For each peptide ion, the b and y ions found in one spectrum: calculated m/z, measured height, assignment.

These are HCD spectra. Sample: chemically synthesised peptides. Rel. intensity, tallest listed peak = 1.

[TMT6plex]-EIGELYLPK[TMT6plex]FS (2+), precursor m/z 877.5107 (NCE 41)
(359.213;1.000) "b1+"
(472.297;0.260) "b2+"
(529.318;0.210) "b3+"
(610.376;0.100) "y3+"
(658.361;0.850) "b4+"
(707.429;0.860) "y4+"
(751.455;0.040) "b9++"
(771.445;0.630) "b5+"
(820.513;0.130) "y5+"
(934.508;0.380) "b6+"
(983.576;0.040) "y6+"
(1047.592;0.130) "b7+"
(1096.660;0.010) "y7+"
(1282.724;0.010) "y9+"

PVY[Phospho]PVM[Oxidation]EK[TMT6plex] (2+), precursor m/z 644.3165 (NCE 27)
(197.128;0.210) "b2+"
(376.276;0.120) "y1+"
(424.741;0.130) "y5++"
(440.158;1.000) "b3+"
(505.318;0.080) "y2+"
(537.211;0.020) "b4+"
(546.256;0.390) "y6++"
(595.790;0.090) "y7++"
(636.279;0.080) "b5+"
(652.354;0.110) "y3+"
(751.422;0.040) "y4+"
(783.315;0.030) "b6+"
(848.475;0.710) "y5+"
(912.357;0.020) "b7+"
(1091.505;0.120) "y6+"

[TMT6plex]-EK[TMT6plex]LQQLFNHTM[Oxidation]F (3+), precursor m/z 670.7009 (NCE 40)
(166.086;0.040) "y1+"
(313.122;0.080) "y2+"
(358.739;0.100) "b2++"
(359.213;0.060) "b1+"
(414.169;0.030) "y3+"
(415.281;0.150) "b3++"
(479.310;0.380) "b4++"
(543.340;1.000) "b5++"
(551.228;0.020) "y4+"
(599.882;0.730) "b6++"
(673.416;0.320) "b7++"
(730.437;0.450) "b8++"
(798.967;0.010) "b9++"
(829.555;0.030) "b3+"
(957.613;0.050) "b4+"
(1085.672;0.040) "b5+"
(1198.756;0.030) "b6+"
(1459.867;0.010) "b8+"

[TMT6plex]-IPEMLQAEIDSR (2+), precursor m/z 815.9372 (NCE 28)
(175.119;0.030) "y1+"
(262.151;0.670) "y2+"
(343.254;1.000) "b1+"
(377.178;0.010) "y3+"
(490.262;0.050) "y4+"
(569.350;0.050) "b3+"
(644.814;0.100) "y11++"
(690.342;0.020) "y6+"
(700.390;0.030) "b4+"
(813.474;0.040) "b5+"
(818.400;0.030) "y7+"
(931.484;0.020) "y8+"
(941.533;0.030) "b6+"
(1012.570;0.020) "b7+"
(1062.525;0.040) "y9+"
(1141.612;0.050) "b8+"
(1191.567;0.010) "y10+"
(1254.697;0.020) "b9+"
(1288.620;0.700) "y11+"
(1369.724;0.220) "b10+"

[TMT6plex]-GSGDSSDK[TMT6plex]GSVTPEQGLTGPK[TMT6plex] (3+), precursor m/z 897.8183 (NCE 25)
(473.328;0.214) "y2+"
(530.350;0.286) "y3+"
(546.272;0.428) "b4+"
(578.332;0.286) "y9++"
(596.814;0.071) "b8++"
(631.398;0.286) "y4+"
(668.841;0.143) "b10++"
(718.375;0.500) "b11++"
(744.482;0.143) "y5+"
(768.899;1.000) "b12++"
(801.503;0.143) "y6+"
(835.363;0.500) "b7+"
(881.947;0.357) "b14++"
(929.046;0.786) "y14++"
(929.562;0.857) "y7+"
(945.976;0.286) "b15++"
(974.487;0.143) "b16++"
(1031.029;0.428) "b17++"
(1073.591;0.643) "y17++"
(1081.552;0.357) "b18++"
(1155.657;0.643) "y9+"
(1256.705;0.214) "y10+"
(1536.791;0.071) "b12+"

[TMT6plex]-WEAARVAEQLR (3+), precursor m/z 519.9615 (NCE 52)
(175.119;0.700) "y1+"
(288.203;0.090) "y2+"
(416.250;0.480) "b1+"
(422.237;0.230) "b5++"
(471.778;0.060) "y8++"
(507.296;0.090) "y9++"
(545.304;1.000) "y4+"
(571.817;0.060) "y10++"
(616.341;0.730) "y5+"
(687.366;0.170) "b4+"
(715.410;0.180) "y6+"

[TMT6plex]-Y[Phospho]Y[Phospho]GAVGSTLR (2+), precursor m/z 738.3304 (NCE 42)
(175.119;1.000) "y1+"
(288.203;0.190) "y2+"
(389.251;0.110) "y3+"
(473.200;0.250) "b1+"
(476.283;0.100) "y4+"
(533.304;0.280) "y5+"
(632.373;0.100) "y6+"
(703.410;0.060) "y7+"
(716.230;0.060) "b2+"
(760.431;0.090) "y8+"
(773.251;0.180) "b3+"
(844.288;0.340) "b4+"
(943.357;0.110) "b5+"
(1000.378;0.070) "b6+"
(1003.461;0.040) "y9+"
(1301.542;0.020) "b9+"

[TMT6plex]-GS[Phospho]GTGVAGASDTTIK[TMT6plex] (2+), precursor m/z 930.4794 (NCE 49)
(287.192;0.580) "b1+"
(376.276;1.000) "y1+"
(489.360;0.210) "y2+"
(590.407;0.090) "y3+"
(669.281;0.040) "b5+"
(691.455;0.110) "y4+"

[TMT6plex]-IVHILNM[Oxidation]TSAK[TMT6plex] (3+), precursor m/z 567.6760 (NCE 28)
(290.194;0.534) "b3++"
(343.254;0.068) "b1+"
(346.736;0.507) "b4++"
(376.276;0.356) "y1+"
(391.718;0.068) "y5++"
(403.279;0.247) "b5++"
(442.323;0.192) "b2+"
(447.313;0.466) "y2+"
(448.739;0.137) "y6++"
(460.300;0.521) "b6++"
(505.281;0.055) "y7++"
(533.818;0.425) "b7++"
(534.345;1.000) "y3+"
(561.823;0.068) "y8++"
(579.382;0.891) "b3+"
(584.341;0.123) "b8++"
(635.393;0.685) "y4+"
(663.376;0.068) "b10++"
(679.887;0.041) "y10++"
(692.466;0.370) "b4+"
(782.428;0.123) "y5+"
(805.550;0.192) "b5+"
(896.471;0.205) "y6+"
(919.593;0.055) "b6+"
(1009.555;0.068) "y7+"